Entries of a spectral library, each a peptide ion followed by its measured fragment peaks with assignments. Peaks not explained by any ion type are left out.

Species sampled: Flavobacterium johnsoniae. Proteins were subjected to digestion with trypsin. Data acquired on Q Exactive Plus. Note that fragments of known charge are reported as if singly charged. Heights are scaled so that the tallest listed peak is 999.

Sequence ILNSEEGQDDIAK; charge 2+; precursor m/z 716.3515
147.1127 341 = y1 / 199.1798 999 = a2 / 218.1492 209 = y2 / 227.1747 836 = b2 / 561.2776 233 = y5 / 746.3609 578 = y7 /
1091.4856 644 = y10 / 1205.5098 476 = y11
Certainty: 0.99

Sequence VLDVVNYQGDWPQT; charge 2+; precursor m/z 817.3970
159.0915 163 = imm. W / 185.1642 126 = a2 / 213.1589 99 = b2 / 230.1116 75 = y2-H2O / 248.1236 74 = y2 / 314.1686 59 = internal-DVV /
327.1646 248 = y3-H2O / 328.1501 178 = y3-NH3 / 328.1859 498 = b3 / 345.1756 999 = y3 / 399.2622 122 = a4 / 427.2525 196 = b4 /
526.3245 86 = b5 / 531.2550 41 = y4 / 803.4207 70 = b7
Certainty: 0.99